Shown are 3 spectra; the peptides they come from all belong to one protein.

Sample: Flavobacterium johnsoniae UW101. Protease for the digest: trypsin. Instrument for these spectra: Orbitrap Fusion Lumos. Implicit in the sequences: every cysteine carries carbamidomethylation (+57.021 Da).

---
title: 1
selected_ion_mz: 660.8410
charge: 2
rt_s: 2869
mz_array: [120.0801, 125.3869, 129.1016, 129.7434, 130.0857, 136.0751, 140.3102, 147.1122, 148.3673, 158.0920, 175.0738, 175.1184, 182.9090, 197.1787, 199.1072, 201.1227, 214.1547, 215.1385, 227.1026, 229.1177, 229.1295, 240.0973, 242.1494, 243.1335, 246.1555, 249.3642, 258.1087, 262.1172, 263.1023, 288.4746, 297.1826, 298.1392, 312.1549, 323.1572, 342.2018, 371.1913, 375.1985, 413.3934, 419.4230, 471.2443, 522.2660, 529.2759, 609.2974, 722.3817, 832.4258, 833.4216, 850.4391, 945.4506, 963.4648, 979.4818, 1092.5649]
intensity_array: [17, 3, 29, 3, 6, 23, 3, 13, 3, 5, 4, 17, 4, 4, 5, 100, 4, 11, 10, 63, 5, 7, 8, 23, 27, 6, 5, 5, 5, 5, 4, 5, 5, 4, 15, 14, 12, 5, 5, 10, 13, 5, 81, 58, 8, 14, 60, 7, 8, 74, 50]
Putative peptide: DILEQISFEAR (confident)
Ion assignments:
a2	201.1227
y5	609.2974
y8	979.4818
b2	229.1177
y7	850.4391
y6	722.3817
y9	1092.5649
y2	246.1555
int. LE	243.1335
y1	175.1184
immonium F	120.0801
b3	342.2018
int. LEQ	371.1913
y4	522.2660
y3	375.1985
int. LE-CO	215.1385
b4	471.2443
y7-H2O	832.4258
int. QI	242.1494
int. EQ-H2O	240.0973
int. EQ	258.1087
y2-NH3	229.1295
y1-NH3	158.0920
int. QI-CO	214.1547

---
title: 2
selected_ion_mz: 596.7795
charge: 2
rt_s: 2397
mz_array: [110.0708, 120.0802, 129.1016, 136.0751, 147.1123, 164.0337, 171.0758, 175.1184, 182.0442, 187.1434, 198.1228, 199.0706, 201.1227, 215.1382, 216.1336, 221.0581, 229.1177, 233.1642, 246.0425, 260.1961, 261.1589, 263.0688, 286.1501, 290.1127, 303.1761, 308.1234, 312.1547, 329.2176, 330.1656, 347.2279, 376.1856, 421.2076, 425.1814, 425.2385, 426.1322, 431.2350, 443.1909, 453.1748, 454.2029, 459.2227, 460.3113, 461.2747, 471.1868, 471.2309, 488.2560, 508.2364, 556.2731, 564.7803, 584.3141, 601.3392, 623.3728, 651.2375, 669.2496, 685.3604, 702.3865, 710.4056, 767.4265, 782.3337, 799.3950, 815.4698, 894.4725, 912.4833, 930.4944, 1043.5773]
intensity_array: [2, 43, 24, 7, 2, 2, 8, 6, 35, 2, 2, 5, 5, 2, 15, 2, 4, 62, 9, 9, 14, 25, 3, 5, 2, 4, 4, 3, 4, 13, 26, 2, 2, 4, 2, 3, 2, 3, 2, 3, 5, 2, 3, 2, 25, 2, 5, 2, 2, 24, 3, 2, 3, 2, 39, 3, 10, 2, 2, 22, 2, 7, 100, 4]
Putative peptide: DM(ox)YGSYISKL (confident)
Ion assignments:
y8	930.4944
b2	263.0688
y3	347.2279
y7	767.4265
y2	260.1961
immonium Y	136.0751
y8-H2O	912.4833
y4	460.3113
b2-CH4SO	199.0706
int. YGS-H2O	290.1127
int. YGS	308.1234
y3-H2O	329.2176
b6-CH4SO	669.2496
y5	623.3728
y6	710.4056
int. YGSY	471.1868
int. GSYI	421.2076
p-CH4SO 2+	564.7803
b3	426.1322
b7-CH4SO	782.3337
Probable second peptide in the scan: FIDLTLGQQR (2+, m/z 595.83): y1 175.1184, b2 261.1589, y2 303.1761, b3 376.1856, y3 431.2350, y4 488.2560, y5 601.3392, y6 702.3865, y7 815.4698, y9 1043.5773

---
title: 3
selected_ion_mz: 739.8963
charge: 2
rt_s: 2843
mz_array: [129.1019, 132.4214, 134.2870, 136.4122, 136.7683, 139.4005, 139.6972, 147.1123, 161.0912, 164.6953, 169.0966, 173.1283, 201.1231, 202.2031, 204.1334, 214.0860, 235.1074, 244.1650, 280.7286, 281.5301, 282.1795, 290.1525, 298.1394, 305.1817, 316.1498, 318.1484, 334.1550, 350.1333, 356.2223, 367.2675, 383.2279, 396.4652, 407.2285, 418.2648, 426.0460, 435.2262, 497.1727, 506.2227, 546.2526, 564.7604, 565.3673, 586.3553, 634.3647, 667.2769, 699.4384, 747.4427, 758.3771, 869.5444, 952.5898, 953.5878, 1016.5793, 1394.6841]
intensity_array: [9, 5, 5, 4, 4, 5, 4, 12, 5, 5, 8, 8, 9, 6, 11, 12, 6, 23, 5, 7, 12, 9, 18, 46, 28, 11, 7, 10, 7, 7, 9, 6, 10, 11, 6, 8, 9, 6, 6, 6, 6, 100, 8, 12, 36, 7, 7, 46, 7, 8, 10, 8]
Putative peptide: LSDFM(ox)GIIPAITGK (confident)
Ion assignments:
y6	586.3553
y3	305.1817
y9	869.5444
y7	699.4384
b3	316.1498
b3-H2O	298.1394
int. IPA	282.1795
b6	667.2769
y1	147.1123
y4	418.2648
y2	204.1334
int. M(ox)GI	318.1484
int. SDF	350.1333
y10	1016.5793
int. PAIT	383.2279
b2	201.1231
y1-H2O	129.1019
int. SDFM(ox)	497.1727
int. PA	169.0966
a2	173.1283
b5-CH4SO	546.2526

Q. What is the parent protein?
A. Mg-chelatase subunit ChlI-like protein (Fjoh_4336, A5FBS5).

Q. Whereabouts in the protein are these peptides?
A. DILEQISFEAR (285-295), LSDFMGIIPAITGK (338-351), DMYGSYISKL (478-487).

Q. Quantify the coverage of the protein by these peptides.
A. Coverage: 35 of 487 residues, 7%.